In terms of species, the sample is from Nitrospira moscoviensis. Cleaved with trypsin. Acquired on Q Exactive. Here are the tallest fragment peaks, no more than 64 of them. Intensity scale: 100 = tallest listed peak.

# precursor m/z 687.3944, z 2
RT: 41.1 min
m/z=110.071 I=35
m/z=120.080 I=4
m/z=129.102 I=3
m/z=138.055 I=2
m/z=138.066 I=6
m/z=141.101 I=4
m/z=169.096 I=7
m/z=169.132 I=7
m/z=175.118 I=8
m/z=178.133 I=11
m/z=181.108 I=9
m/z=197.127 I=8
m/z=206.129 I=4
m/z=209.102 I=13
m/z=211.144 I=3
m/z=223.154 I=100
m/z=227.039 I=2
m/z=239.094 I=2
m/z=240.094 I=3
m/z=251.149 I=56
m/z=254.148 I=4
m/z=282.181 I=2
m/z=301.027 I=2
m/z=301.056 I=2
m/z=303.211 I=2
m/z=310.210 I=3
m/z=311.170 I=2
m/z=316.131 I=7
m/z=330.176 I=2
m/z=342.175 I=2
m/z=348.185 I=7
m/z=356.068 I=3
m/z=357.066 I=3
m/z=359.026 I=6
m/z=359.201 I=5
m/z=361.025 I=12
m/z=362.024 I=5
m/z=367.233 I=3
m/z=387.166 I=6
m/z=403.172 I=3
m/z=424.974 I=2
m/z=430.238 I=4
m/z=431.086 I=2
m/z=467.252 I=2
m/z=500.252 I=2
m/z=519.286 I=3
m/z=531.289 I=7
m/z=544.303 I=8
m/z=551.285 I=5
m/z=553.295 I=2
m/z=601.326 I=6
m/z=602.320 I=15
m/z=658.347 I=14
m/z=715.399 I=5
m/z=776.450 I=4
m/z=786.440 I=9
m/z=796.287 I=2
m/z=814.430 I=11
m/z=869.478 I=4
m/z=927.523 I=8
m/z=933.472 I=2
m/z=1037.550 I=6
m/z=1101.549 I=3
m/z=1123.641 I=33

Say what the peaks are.
imm. H = 110.071 | y1-H2O+ = 129.102 | internal PV-CO = 169.132 | internal PV = 197.127 | internal IP = 211.144 | a2+ = 223.154 | b2+ = 251.149 | internal GPV = 254.148 | internal IPV = 310.210 | internal VGGP = 311.170 | y4-H2O+ = 330.176 | y4+ = 348.185 | internal PVIG = 367.233 | y6+ = 544.303 | y7+ = 601.326 | y8+ = 658.347 | y10+ = 814.430 | b10+ = 927.523 | y13+ = 1123.641

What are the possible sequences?
HIPVIGVGGPVGSGK
Reliability: confident, 99%
Also possible: n/a
Further peaks fit a co-eluting peptide: ASLPAM(ox)AIATAPSR (2+, m/z 686.86): y1+ = 175.118 | y3+ = 359.201 | y4+ = 430.238 | y6+ = 602.320 | y7+ = 715.399 | y8+ = 786.440 | y9+ = 933.472